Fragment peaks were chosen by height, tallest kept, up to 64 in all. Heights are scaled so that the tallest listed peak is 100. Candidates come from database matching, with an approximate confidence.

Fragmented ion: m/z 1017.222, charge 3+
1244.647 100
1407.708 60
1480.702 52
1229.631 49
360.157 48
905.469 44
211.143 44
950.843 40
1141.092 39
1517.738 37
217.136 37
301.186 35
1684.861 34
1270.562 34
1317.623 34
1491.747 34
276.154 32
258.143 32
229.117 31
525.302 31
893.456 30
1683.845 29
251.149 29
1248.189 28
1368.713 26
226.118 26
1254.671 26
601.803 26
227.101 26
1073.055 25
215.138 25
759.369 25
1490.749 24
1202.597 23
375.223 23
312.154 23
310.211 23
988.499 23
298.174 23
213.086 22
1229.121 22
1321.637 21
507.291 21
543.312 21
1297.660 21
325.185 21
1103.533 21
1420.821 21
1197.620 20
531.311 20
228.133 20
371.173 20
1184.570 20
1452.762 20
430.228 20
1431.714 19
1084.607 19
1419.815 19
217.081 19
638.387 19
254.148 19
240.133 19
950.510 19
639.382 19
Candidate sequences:
1. TVLGTAILHLTAVEISLDVDADRDGVVEK	fairly high
Formula: C133H225N35O46
Intensity explained: 30%
Cleavages seen: 14 of 28
Source protein: protein-arginine deiminase (PADI1, A0A671YIK1)
Species: Sparus aurata
Order not fixed by the main ion series: T1-V2, G4-A6, H9-E14, S16-L17, A21-D24, G25-V26, E28-K29
Explained peaks:
y2-H2O: 258.143
y2: 276.154
y3: 375.223
b6-H2O: 525.302
y5: 531.311
b6: 543.312
y11²⁺: 601.803
b7-H2O: 638.387
y14²⁺: 759.369
y27³⁺: 950.510
y27³⁺+i: 950.843
y9: 988.499
y10: 1103.533
y21²⁺: 1141.092
y22²⁺: 1197.620
y11: 1202.597
y12: 1317.623
y26²⁺: 1368.713
b14: 1419.815
b14+i: 1420.821
y14: 1517.738

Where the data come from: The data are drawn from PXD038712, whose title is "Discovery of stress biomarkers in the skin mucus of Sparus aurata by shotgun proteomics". Source species: Sparus aurata. Sample conditions: material: skin mucus; treatment: hypoxia. Cleavage enzyme: trypsin. For these measurements the instrument was Q Exactive.